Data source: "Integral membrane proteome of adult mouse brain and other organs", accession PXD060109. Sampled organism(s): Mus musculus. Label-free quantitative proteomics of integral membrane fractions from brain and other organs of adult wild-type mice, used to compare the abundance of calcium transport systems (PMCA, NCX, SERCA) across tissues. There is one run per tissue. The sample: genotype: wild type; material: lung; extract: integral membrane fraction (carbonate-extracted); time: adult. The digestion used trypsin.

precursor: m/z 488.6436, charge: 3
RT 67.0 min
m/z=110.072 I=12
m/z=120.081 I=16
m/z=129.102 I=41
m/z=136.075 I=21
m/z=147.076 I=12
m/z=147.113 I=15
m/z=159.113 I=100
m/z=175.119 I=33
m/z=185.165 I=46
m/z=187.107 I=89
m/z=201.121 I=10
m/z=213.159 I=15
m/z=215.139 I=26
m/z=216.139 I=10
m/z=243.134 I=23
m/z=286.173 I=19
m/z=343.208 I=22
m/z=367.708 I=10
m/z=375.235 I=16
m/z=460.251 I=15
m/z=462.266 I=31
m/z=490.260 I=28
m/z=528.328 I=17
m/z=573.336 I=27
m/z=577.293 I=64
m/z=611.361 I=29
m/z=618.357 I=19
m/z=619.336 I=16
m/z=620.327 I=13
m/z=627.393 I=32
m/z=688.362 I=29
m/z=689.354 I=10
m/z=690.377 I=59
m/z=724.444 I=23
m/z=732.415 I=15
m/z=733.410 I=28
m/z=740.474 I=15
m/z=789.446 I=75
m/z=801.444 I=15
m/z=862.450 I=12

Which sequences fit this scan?
RLQVNILVK(+57.02)PAR, very likely

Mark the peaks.
175.12 -> y1; 343.21 -> y3; 528.33 -> y4; 627.39 -> y5; 740.47 -> y6; 611.36 -> b5; 724.44 -> b6